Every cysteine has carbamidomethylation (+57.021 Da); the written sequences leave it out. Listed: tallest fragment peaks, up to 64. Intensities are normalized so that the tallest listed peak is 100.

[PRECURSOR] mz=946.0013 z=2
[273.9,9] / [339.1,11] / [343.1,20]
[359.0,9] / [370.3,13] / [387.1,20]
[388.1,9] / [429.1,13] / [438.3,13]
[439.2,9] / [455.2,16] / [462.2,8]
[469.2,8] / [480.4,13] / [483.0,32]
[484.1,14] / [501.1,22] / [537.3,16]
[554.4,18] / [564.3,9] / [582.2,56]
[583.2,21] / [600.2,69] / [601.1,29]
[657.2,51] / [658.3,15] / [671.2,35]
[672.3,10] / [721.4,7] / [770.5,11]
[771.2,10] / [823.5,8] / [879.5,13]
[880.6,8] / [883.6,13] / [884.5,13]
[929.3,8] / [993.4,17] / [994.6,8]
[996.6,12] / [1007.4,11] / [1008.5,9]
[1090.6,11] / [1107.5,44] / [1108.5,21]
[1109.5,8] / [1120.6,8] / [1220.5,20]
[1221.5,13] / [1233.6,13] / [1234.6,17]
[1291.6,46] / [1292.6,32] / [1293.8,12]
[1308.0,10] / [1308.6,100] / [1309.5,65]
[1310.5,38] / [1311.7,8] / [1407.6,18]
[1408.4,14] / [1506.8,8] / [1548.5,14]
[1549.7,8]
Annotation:
m/z 343.1: y3 +PVK
m/z 721.4: y6 +LQH
m/z 879.5: y8 +GT
m/z 993.4: y9 +N
m/z 1107.5: y10 +N
m/z 554.4: y10^2+
m/z 1220.5: y11 +L
m/z 1291.6: y12 +A
m/z 273.9: b2 +[Formyl]-NM
m/z 387.1: b3 +I
m/z 501.1: b4 +N
m/z 600.2: b5 +V
m/z 671.2: b6 +A
m/z 1548.5: b14
m/z 823.5: b15^2+ +P
m/z 462.2: y4-H2O
m/z 483.0: b4-H2O
m/z 582.2: b5-H2O
m/z 359.0: a3
m/z 601.1: b5 isotope
m/z 672.3: b6 isotope
m/z 880.6: y8 isotope
m/z 994.6: y9 isotope
m/z 1108.5: y10 isotope
m/z 1221.5: y11 isotope
m/z 1292.6: y12 isotope
ID: [Formyl]-NMINVALNNGTLQHPVK
P(correct): 60%
Neutral mass: 1889.988 Da

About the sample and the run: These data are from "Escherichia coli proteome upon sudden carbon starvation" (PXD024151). The analysed material came from Escherichia coli. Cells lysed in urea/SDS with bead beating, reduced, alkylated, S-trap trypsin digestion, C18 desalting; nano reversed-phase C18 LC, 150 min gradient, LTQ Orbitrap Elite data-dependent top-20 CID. Sample conditions: material: cells. The enzyme used for digestion was trypsin. Fragmentation by CID; spectra measured on LTQ Orbitrap Elite. Fragment m/z values are accurate only to about 0.5.